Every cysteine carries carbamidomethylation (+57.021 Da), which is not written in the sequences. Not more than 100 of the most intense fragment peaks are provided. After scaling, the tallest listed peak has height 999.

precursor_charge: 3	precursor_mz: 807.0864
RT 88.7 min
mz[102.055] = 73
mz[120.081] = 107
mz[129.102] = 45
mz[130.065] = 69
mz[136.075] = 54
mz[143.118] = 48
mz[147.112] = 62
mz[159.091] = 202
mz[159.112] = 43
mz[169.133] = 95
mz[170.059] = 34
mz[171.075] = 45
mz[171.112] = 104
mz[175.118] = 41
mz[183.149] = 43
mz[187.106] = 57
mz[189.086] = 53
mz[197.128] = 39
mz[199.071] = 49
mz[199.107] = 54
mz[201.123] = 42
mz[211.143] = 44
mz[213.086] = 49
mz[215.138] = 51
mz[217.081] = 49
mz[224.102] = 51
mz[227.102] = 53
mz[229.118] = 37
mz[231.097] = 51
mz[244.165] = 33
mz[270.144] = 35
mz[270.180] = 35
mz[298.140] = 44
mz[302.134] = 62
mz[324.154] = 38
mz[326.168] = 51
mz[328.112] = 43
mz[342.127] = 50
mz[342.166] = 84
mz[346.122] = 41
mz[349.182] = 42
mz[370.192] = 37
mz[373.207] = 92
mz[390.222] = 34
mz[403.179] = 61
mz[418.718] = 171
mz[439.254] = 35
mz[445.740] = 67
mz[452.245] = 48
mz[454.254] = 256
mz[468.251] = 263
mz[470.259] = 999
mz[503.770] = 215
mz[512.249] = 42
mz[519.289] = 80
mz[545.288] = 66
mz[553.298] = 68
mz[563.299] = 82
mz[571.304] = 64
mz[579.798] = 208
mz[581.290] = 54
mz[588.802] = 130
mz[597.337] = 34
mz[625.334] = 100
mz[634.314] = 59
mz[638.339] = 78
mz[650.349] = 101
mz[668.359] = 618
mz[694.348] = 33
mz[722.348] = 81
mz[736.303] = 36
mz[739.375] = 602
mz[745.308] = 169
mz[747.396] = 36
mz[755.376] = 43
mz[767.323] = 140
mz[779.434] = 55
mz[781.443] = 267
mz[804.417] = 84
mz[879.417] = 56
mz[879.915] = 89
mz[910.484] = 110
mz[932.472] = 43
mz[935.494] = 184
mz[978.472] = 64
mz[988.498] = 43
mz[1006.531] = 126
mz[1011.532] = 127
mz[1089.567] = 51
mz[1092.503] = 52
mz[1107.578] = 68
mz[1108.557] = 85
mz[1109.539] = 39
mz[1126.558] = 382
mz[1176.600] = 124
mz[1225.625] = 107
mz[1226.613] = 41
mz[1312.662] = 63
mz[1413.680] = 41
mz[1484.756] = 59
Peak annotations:
| m/z | ion |
|---|---|
| 147.112 | y_1 |
| 373.207 | y_3 |
| 187.106 | y_3++ |
| 470.259 | y_4 |
| 571.304 | y_5 |
| 668.359 | y_6 |
| 781.443 | y_7 |
| 910.484 | y_8 |
| 1011.532 | y_9 |
| 1126.558 | y_10 |
| 1225.625 | y_11 |
| 1312.662 | y_12 |
| 512.249 | b_4 |
| 625.334 | b_5 |
| 739.375 | b_6 |
| 935.494 | b_8 |
| 1006.531 | b_9 |
| 1107.578 | b_10 |
| 129.102 | y_1-H2O |
| 452.245 | y_4-H2O |
| 553.298 | y_5-H2O |
| 650.349 | y_6-H2O |
| 326.168 | y_6-NH3++ |
| 1108.557 | y_10-H2O |
| 1109.539 | y_10-NH3 |
| 722.348 | b_6-NH3 |
| 1089.567 | b_10-H2O |
| 1176.600 | b_11-H2O |
| 597.337 | a_5 |
| 143.118 | int. VA-CO |
| 169.133 | int. PV-CO |
| 171.075 | int. TS-H2O |
| 171.112 | int. VA |
| 183.149 | int. LP-CO |
| 189.086 | int. TS |
| 197.128 | int. PV |
| 199.071 | int. DT-H2O |
| 199.107 | int. PT |
| 201.123 | int. EV-CO |
| 211.143 | int. LP |
| 213.086 | int. TE-H2O |
| 217.081 | int. DT |
| 227.102 | int. PE |
| 229.118 | int. EV |
| 231.097 | int. TE |
| 302.134 | int. SVD |
| 324.154 | int. PPE |
| 328.112 | int. DTE-H2O |
| 346.122 | int. DTE |
| 403.179 | int. TSVD |
| 439.254 | int. PEVI |
| 102.055 | immonium E |
| 159.091 | immonium W |
Peptide matches:
1) WPEVINPVATSVDTELPTPPEK [95%]
2) PWEVINPVATSVDTELPTPPEK [5%]
The order of two neighbouring residues is in doubt.
Mods: none | Formula: C110H171N25O36 | Calculated mass: 2418.2319 Da | Mass error: +2.3 ppm | Bond coverage: 16 of 21 | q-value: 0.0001 | From protein: CENP-V/GFA domain-containing protein (Mp_5g23730, A0AAF6BLK6) | Measured neutral mass: 2418.237 Da

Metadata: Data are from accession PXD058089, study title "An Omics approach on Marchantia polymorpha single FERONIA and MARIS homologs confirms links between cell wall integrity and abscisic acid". Material from Marchantia polymorpha was analysed. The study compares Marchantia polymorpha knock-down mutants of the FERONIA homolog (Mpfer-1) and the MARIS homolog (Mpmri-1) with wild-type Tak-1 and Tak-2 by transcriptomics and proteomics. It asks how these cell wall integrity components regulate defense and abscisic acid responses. Sample conditions: run type: fraction series; material: thallus with rhizoids; pooled conditions: Tak-1, Tak-2, Mpfer-1, Mpmri-1; extract: strong cation exchange fractionation; fraction: SCX fraction 5. Proteolysis: trypsin. Instrument: Q Exactive Plus, HCD.